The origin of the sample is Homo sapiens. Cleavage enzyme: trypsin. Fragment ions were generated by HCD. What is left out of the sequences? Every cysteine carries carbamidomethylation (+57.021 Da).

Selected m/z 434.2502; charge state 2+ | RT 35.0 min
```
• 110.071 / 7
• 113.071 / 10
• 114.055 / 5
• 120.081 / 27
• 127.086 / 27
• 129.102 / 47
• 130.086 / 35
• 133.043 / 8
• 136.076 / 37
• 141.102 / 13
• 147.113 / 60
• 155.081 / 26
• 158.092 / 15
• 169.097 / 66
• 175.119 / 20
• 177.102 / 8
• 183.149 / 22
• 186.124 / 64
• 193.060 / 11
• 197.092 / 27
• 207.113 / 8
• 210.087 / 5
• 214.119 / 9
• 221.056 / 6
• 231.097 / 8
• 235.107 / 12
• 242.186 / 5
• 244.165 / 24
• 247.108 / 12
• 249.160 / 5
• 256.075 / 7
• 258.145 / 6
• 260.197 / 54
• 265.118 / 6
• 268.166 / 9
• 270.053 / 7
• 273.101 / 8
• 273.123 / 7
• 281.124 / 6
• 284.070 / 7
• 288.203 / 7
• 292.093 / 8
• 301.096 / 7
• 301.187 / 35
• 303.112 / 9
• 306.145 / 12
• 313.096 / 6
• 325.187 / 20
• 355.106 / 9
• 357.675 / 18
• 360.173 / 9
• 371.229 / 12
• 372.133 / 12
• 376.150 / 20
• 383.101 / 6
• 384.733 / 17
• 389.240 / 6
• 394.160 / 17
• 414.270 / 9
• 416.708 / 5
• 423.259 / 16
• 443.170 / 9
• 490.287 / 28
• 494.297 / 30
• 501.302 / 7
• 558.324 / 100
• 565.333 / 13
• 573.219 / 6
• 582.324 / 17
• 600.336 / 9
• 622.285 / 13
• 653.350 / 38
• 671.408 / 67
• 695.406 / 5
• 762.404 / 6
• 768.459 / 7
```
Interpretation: (+42.01)-GPIGSIGPK (0.99)
Molecular formula: C39H66N10O12 | Error: -0.4 ppm | Measured neutral mass: 866.486 Da
Labelled peaks: 129.102 y1-H2O; 130.086 y1-NH3; 147.113 y1; 169.097 a2; 197.092 b2; 244.165 y2; 258.145 int. IGS; 268.166 int. PIG; 301.187 y3; 371.229 int. IGSI; 384.733 y8^2+; 414.270 y4; 501.302 y5; 558.324 y6; 671.408 y7; 768.459 y8